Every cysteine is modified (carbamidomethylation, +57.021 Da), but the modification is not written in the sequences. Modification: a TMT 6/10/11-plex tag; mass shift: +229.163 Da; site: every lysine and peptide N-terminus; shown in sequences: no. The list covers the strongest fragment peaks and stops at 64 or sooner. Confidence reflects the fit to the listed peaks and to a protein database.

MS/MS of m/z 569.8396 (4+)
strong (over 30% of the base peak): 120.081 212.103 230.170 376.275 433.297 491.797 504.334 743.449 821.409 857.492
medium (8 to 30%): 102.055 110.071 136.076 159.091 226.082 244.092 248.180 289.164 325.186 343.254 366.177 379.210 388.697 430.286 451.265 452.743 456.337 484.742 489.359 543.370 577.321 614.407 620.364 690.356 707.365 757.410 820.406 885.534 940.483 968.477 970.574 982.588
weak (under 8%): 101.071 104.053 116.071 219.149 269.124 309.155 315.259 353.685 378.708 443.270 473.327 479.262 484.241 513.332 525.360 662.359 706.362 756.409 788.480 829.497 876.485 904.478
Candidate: ILSAENIPNLPPGGGLAGK
Confidence: 99%
Other candidates: none
Modified residues: only the fixed ones | Formula: C97[13C]8H176N24[15N]2O29 | Mass error: -0.6 ppm | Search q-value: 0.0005 | From protein: Protein phosphatase 1B (Ppm1b, P36993) | Residues: 341-359 | Organism: Mus musculus | Precursor neutral mass: 2275.329 Da | Residues whose order the peaks leave open: P8-L10, G13-L16
Fragment annotation: 102.055 immonium E; 212.103 internal PGG; 230.170 intact tag; 269.124 internal PGGG; 309.155 internal PPGG; 315.259 a1; 325.186 internal NIP; 343.254 b1; 366.177 internal PPGGG; 376.275 y1; 433.297 y2; 443.270 y8^2+; 456.337 b2; 479.262 internal PPGGGL; 491.797 y9^2+; 504.334 y3; 525.360 b3-H2O; 543.370 b3; 614.407 b4; 743.449 b5; 788.480 y7; 829.497 a6; 857.492 b6; 885.534 y8; 970.574 b7; 982.588 y9

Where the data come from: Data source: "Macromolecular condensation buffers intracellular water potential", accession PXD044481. The sample derives from Mus musculus. Experimental condition: material: primary lung fibroblasts; tmt channels: control, hypoosmotic, hyperosmotic, low temperature, high temperature (duplicates) mixed in one run. Protein digestion was performed with trypsin. The fragmentation method was HCD, and the measurements were made on Q Exactive.